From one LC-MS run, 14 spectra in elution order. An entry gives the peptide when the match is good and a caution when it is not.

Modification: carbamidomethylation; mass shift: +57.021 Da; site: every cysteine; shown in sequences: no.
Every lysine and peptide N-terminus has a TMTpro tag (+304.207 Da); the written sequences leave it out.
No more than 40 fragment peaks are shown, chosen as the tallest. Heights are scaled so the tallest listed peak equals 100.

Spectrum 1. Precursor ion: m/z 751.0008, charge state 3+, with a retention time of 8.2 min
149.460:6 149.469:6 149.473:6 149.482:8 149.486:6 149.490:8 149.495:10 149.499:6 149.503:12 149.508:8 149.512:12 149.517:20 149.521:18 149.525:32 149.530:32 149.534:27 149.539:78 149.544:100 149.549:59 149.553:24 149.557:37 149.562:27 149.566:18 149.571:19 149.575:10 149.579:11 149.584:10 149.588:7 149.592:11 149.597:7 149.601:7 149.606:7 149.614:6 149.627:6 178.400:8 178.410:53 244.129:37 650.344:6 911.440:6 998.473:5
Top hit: SSGNSSSSGSGSGSTSAGSSSPGA [60%]; alternatively another sequence or form [40%]
Fragment matches:
y(3) +PGA 244.129
b(4) 650.344
b(7) +SSS 911.440
b(8) +S 998.473

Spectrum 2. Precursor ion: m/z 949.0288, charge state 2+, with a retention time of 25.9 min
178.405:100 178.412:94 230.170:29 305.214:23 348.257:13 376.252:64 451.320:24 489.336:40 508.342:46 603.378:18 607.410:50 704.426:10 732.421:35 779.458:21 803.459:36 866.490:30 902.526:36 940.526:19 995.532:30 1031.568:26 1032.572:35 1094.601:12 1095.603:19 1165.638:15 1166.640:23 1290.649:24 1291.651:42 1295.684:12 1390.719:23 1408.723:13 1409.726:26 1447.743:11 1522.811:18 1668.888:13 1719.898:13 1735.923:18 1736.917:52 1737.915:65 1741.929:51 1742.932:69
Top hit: AINEAVESGDVGK [99%]
Fragment matches:
y(1) +K 451.320
y(2) +G 508.342
y(3) +V 607.410
y(5) +GD 779.458
y(6) +S 866.490
y(7) +E 995.532
y(8) +V 1094.601
y(9) +A 1165.638
y(11) +NE 1408.723
b(1) +A 376.252
b(2) +I 489.336
b(3) +N 603.378
b(4) +E 732.421
b(5) +A 803.459
b(6) +V 902.526
b(7) +E 1031.568
b(10) +SGD 1290.649
y(4)-H2O 704.426
y(11)-H2O 1390.719
a(1) 348.257
whole tag 305.214

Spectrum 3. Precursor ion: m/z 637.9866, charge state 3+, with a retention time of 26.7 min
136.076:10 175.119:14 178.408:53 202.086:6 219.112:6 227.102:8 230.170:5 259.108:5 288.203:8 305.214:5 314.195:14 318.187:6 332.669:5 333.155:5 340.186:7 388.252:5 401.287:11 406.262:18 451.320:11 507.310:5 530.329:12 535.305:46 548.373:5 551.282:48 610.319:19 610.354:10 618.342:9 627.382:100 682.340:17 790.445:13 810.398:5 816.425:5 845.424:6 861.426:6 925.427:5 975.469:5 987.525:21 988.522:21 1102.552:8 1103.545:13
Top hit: TEM[Oxidation]QDNT[Dehydrated]YPEILR [85%]; alternatively another sequence or form [15%]
Fragment matches:
y(1) +R 175.119
y(2) +L 288.203
y(3) +I 401.287
y(4) +E 530.329
y(5) +P 627.382
y(5) 2+ 314.195
y(6) +Y 790.445
y(8) +NT[Dehydrated] 987.525
y(9) +D 1102.552
b(1) +T 406.262
b(2) +E 535.305
b(3) +M[Oxidation] 682.340
b(4) +Q 810.398
b(5) +D 925.427
y(5)-NH3 610.354
b(3)-CH4SO 618.342
b(5)-CH4SO 861.426
b(6)-CH4SO 975.469
a(2) 507.310
int. PE 227.102
int. PEI 340.186
Imm-Y 136.076
whole tag 305.214
y(8) M+1 988.522

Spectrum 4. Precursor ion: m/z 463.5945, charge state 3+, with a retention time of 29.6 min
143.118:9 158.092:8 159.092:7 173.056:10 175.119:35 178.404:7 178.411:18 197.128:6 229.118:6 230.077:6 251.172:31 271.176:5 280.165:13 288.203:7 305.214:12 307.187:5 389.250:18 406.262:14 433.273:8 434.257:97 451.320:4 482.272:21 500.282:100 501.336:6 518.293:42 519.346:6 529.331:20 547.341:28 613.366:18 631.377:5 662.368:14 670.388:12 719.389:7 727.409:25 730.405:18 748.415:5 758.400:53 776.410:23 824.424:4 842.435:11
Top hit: EIDGGLE[Dehydrated]TLR [85%]; alternatively another sequence or form [15%]
Fragment matches:
y(1) +R 175.119
y(2) +L 288.203
y(3) +T 389.250
y(4) +E[Dehydrated] 500.282
y(5) +L 613.366
y(5) 2+ 307.187
y(6) +G 670.388
y(7) +G 727.409
y(8) +D 842.435
b(1) +E 434.257
b(2) +I 547.341
b(3) +D 662.368
b(4) +G 719.389
b(5) +G 776.410
y(1)-NH3 158.092
y(2)-NH3 271.176
y(4)-H2O 482.272
y(8)-H2O 824.424
b(2)-H2O 529.331
b(5)-H2O 758.400
a(1) 406.262
a(2) 519.346
a(5) 748.415
int. DG 173.056
int. ID 229.118
int. DGG 230.077
whole tag 305.214

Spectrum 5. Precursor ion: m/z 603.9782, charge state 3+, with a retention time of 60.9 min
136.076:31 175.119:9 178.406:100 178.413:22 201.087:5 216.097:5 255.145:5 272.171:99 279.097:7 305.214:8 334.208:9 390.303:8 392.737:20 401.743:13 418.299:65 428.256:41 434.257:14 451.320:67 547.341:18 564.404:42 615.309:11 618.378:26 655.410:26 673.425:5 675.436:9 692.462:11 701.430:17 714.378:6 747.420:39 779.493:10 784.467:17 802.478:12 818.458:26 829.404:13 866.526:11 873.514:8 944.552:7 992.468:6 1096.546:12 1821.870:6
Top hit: EIAEAYDVLS[Formyl]DPR [85%]; alternatively another sequence or form [15%]
Fragment matches:
y(1) +R 175.119
y(2) +P 272.171
y(5) +LS[Formyl]D 615.309
y(6) +V 714.378
y(7) +D 829.404
y(8) +Y 992.468
b(1) +E 434.257
b(2) +I 547.341
b(3) +A 618.378
b(4) +E 747.420
b(5) +A 818.458
b(7) +YD 1096.546
y(2)-NH3 255.145
Imm-Y 136.076
whole tag 305.214

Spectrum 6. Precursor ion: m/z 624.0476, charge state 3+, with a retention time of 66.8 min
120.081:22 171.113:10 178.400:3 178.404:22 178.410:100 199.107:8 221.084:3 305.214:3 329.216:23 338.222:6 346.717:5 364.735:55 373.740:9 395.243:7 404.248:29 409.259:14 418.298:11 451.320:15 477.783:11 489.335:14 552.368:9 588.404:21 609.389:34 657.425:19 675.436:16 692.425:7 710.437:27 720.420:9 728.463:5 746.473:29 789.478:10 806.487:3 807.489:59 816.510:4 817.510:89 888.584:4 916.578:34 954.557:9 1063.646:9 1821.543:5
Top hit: IAVSAAVFPTGTK [99%]
Fragment matches:
y(1) +K 451.320
y(2) +T 552.368
y(3) +G 609.389
y(4) +T 710.437
y(5) +P 807.489
y(5) 2+ 404.248
y(6) +F 954.557
y(6) 2+ 477.783
b(1) +I 418.298
b(2) +A 489.335
b(3) +V 588.404
b(4) +S 675.436
b(5) +A 746.473
b(6) +A 817.510
b(7) +V 916.578
b(8) +F 1063.646
y(4)-H2O 692.425
y(4)-H2O 2+ 346.717
y(5)-H2O 789.478
y(5)-H2O 2+ 395.243
b(4)-H2O 657.425
b(5)-H2O 728.463
a(7) 888.584
int. AV 171.113
int. PT 199.107
Imm-F 120.081
whole tag 305.214

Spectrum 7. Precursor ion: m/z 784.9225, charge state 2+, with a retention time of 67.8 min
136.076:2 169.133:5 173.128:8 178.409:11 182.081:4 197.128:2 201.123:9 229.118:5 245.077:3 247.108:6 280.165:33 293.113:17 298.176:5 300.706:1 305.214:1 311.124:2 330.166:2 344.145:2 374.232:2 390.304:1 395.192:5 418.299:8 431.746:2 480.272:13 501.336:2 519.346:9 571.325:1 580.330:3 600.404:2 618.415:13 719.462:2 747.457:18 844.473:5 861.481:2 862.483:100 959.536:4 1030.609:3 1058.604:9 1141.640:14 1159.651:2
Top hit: LTVEDPVTVEY [99%]
Fragment matches:
y(1) +Y 182.081
y(2) +E 311.124
b(1) +L 418.299
b(2) +T 519.346
b(3) +V 618.415
b(4) +E 747.457
b(5) +D 862.483
b(6) +P 959.536
b(7) +V 1058.604
b(8) +T 1159.651
y(2)-H2O 293.113
b(2)-H2O 501.336
b(3)-H2O 600.404
b(5)-H2O 844.473
b(8)-H2O 1141.640
a(1) 390.304
a(4) 719.462
a(7) 1030.609
int. PV-CO 169.133
int. TV-CO 173.128
int. PV 197.128
int. TV 201.123
int. VE 229.118
int. ED 245.077
int. PVT-H2O 280.165
int. PVT 298.176
int. TVE 330.166
int. VED 344.145
Imm-Y 136.076
whole tag 305.214

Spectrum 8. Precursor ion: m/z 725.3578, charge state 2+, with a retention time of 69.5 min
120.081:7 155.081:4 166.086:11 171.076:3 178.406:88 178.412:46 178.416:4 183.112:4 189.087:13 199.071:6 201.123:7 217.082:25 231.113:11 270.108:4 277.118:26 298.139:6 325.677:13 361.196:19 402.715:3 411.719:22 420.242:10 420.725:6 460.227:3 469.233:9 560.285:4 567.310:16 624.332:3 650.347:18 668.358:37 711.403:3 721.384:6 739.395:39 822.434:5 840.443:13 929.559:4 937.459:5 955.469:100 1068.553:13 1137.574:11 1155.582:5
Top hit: DFTATDLSEF [99%]
Fragment matches:
y(1) +F 166.086
b(1) +D 420.242
b(2) +F 567.310
b(3) +T 668.358
b(4) +A 739.395
b(5) +T 840.443
b(6) +D 955.469
b(7) +L 1068.553
b(8) +S 1155.582
y(2)-H2O 277.118
b(3)-H2O 650.347
b(4)-H2O 721.384
b(5)-H2O 822.434
b(6)-H2O 937.459
b(8)-H2O 1137.574
a(4) 711.403
int. LS-H2O 183.112
int. TD-CO 189.087
int. TD-H2O 199.071
int. LS 201.123
int. TD 217.082
Imm-F 120.081

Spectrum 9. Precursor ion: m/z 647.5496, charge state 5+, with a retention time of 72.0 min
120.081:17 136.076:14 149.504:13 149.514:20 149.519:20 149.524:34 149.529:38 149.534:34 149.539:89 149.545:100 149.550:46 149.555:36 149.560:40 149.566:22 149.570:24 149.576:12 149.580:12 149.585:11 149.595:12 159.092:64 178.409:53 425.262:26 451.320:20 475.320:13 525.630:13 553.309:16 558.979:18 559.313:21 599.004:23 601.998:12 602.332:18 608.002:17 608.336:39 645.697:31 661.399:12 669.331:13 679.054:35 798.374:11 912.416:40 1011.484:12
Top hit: GIWHNDNKTFLVWVNEEDHLR picked at isotope +3 [98%]
Fragment matches:
y(3) +HLR 425.262
y(5) +ED 669.331
y(6) +E 798.374
y(7) +N 912.416
y(8) +V 1011.484
b(2) +GI 475.320
b(3) +W 661.399
b(9) 3+ 558.979
b(10) 3+ +F 608.002
b(11) 3+ +L 645.697
Imm-F 120.081
Imm-W 159.092
b(9) 3+ M+1 559.313
b(10) 3+ M+1 608.336

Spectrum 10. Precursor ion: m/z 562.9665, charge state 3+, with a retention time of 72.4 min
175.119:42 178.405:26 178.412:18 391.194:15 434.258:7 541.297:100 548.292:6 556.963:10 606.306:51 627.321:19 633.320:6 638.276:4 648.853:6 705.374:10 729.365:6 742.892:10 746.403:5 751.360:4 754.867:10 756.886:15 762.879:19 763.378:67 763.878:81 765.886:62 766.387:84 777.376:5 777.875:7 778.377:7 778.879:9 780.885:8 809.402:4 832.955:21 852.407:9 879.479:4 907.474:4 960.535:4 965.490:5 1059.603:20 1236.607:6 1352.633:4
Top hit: no reliable match

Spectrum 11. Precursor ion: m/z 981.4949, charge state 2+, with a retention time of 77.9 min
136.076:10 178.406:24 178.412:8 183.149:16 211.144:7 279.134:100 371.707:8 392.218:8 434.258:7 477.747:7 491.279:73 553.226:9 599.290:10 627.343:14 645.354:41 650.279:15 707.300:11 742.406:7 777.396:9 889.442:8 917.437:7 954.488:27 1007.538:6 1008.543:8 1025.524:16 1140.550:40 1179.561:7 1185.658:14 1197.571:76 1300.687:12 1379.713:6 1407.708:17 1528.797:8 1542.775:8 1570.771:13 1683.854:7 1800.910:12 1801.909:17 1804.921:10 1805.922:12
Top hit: GEPGPPDADGPLYLPY [98%]
Fragment matches:
y(2) +PY 279.134
y(3) +L 392.218
b(2) +GE 491.279
b(4) +PG 645.354
b(5) +P 742.406
b(7) +PD 954.488
b(8) +A 1025.524
b(9) +D 1140.550
b(10) +G 1197.571
b(12) +PL 1407.708
b(13) +Y 1570.771
b(14) +L 1683.854
b(4)-H2O 627.343
b(10)-H2O 1179.561
a(12) 1379.713
a(13) 1542.775
int. PL-CO 183.149
int. PL 211.144
int. PPDADG 553.226
Imm-Y 136.076

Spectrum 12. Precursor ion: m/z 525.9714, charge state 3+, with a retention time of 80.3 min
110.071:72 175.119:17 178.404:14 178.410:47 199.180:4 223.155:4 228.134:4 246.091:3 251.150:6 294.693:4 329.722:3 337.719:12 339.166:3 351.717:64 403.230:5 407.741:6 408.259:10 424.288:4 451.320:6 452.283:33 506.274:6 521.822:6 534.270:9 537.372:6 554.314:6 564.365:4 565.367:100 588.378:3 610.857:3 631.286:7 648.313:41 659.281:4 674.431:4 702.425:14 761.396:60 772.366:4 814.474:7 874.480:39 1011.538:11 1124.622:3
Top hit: FLHLINMVER [99%]
Fragment matches:
y(1) +R 175.119
y(3) +VE 403.230
y(4) +M 534.270
y(5) +N 648.313
y(6) +I 761.396
y(7) +L 874.480
y(8) +H 1011.538
y(8) 2+ 506.274
y(9) +L 1124.622
b(1) +F 452.283
b(2) +L 565.367
b(3) +H 702.425
b(3) 2+ 351.717
b(4) 2+ +L 408.259
b(6) 2+ +IN 521.822
y(5)-NH3 631.286
a(1) 424.288
a(2) 537.372
a(3) 674.431
int. LH-CO 223.155
int. IN 228.134
int. NM 246.091
int. LH 251.150
Imm-H 110.071

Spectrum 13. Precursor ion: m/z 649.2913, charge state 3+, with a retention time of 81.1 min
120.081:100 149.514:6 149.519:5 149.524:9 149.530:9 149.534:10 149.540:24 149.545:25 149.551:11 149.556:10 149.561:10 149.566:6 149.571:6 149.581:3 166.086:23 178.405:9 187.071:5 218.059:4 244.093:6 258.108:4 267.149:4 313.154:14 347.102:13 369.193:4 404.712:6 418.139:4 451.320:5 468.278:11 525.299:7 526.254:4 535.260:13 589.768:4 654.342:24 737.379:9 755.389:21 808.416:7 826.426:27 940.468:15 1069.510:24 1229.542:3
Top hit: YGETANECGEAFFF [99%]
Fragment matches:
y(1) +F 166.086
y(2) +F 313.154
b(1) +Y 468.278
b(2) +G 525.299
b(3) +E 654.342
b(4) +T 755.389
b(5) +A 826.426
b(6) +N 940.468
b(7) +E 1069.510
b(8) +C 1229.542
b(4)-H2O 737.379
b(5)-H2O 808.416
int. GE 187.071
int. CG 218.059
int. NE 244.093
int. GEA 258.108
int. ECG 347.102
int. CGEA 418.139
Imm-F 120.081

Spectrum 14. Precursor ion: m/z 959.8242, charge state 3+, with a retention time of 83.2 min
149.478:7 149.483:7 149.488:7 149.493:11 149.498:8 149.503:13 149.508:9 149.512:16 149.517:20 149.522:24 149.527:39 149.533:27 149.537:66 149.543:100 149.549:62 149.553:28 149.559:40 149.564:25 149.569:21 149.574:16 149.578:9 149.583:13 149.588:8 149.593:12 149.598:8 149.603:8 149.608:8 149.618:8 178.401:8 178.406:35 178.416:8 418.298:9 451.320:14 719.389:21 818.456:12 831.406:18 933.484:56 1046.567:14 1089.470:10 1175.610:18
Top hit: LADDVDLEQVANETHGHVGADLAAL [90%]
Fragment matches:
b(1) +L 418.298
b(4) +ADD 719.389
b(5) +V 818.456
b(6) +D 933.484
b(7) +L 1046.567
b(8) +E 1175.610

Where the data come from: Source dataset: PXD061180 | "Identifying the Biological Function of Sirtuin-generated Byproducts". The analysed material came from Homo sapiens. Sample details: strain: HCT116; material: cell lysate; extract: soluble fraction after 48-58 °C heat gradient; multiplexed treatments: water control, O-acetyl-ADP-ribose, ADP-ribose, nicotinamide, NAD, AMP (1 mM each). Enzymatic digestion was performed using trypsin. Mass spectrometer: Orbitrap Fusion Lumos. Fragmentation method: HCD.